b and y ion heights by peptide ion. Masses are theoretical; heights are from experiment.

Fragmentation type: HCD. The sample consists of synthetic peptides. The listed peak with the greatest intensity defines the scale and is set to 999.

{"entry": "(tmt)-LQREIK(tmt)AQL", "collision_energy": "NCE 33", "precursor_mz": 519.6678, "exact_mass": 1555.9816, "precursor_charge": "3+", "peak_list": [[132.102,333,"y1"],[260.160,333,"y2"],[314.211,999,"b3++"],[331.198,200,"y3"],[343.254,566,"b1"],[378.732,699,"b4++"],[435.274,200,"b5++"],[471.313,433,"b2"],[543.845,200,"y7++"],[607.875,500,"y8++"],[613.903,133,"b6++"],[627.414,100,"b3"],[649.421,200,"b7++"],[688.456,466,"y4"],[713.451,100,"b8++"],[801.540,233,"y5"],[869.541,67,"b5"],[930.582,200,"y6"]]}

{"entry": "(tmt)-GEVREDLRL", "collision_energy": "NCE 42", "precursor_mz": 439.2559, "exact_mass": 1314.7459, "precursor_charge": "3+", "peak_list": [[132.102,30,"y1"],[287.192,200,"b1"],[288.203,999,"y2"],[336.206,80,"b4++"],[400.727,50,"b5++"],[401.233,40,"y6++"],[401.287,390,"y3"],[416.234,609,"b2"],[450.767,60,"y7++"],[458.240,619,"b6++"],[514.782,30,"b7++"],[515.303,100,"b3"],[516.314,70,"y4"],[645.357,50,"y5"]]}

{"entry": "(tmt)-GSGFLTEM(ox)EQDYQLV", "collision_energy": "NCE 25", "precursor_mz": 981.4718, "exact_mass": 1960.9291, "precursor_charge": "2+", "peak_list": [[118.086,100,"y1"],[231.170,130,"y2"],[359.229,250,"y3"],[374.224,110,"b2"],[431.245,80,"b3"],[578.314,390,"b4"],[691.398,999,"b5"],[792.445,639,"b6"],[921.488,729,"b7"],[1068.523,450,"b8"],[1197.566,320,"b9"],[1325.625,260,"b10"],[1440.651,280,"b11"],[1603.715,210,"b12"],[1731.773,70,"b13"]]}

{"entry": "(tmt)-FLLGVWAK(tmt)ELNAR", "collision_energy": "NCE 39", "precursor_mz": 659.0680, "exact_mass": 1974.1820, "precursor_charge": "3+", "peak_list": [[175.119,833,"y1"],[377.239,999,"b1"],[473.283,500,"y4"],[490.323,666,"b2"],[515.814,166,"y7++"],[603.407,500,"b3"],[608.854,333,"y8++"],[658.388,166,"y9++"],[660.428,833,"b4"],[686.899,666,"y10++"],[743.441,500,"y11++"],[751.960,500,"b9++"],[759.497,666,"b5"],[799.983,500,"y12++"],[865.524,166,"b11++"],[901.042,166,"b12++"],[1216.700,166,"y8"]]}